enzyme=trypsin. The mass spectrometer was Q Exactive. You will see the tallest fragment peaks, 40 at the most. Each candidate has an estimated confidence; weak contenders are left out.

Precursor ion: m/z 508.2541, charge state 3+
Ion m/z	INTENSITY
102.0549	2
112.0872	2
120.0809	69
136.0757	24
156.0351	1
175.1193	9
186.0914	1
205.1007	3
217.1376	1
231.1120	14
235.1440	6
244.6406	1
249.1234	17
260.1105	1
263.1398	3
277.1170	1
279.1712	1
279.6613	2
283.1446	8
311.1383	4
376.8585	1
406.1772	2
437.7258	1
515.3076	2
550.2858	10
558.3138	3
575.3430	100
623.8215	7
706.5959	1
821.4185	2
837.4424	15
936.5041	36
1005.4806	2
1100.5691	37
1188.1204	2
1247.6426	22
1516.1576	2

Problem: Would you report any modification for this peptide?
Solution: Nope.

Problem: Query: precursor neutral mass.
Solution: The neutral mass is 1521.740 Da, from (m/z − 1.00728) × 3.

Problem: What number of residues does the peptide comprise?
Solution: Residues: 11.

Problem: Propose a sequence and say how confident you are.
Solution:
1. EFFYVFDPFRR (0.99)

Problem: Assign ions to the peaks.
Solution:
175.1193	y1
575.3430	y4
837.4424	y6
936.5041	y7
550.2858	y8^2
623.8215	y9^2
277.1170	b2
558.3138	y4-NH3
279.6613	y4-NH3^2
406.1772	b3-H2O
102.0549	a1
249.1234	a2
235.1440	internal-YV-CO
263.1398	internal-YV
283.1446	internal-FY-CO
311.1383	internal-FY
112.0872	R-NH3 immonium
120.0809	F immonium
136.0757	Y immonium

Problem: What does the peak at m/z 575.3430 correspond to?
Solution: The annotation at m/z 575.3430 is y4, which stands for the last 4 residues (PFRR), charge 1+.

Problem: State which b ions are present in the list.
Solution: b2.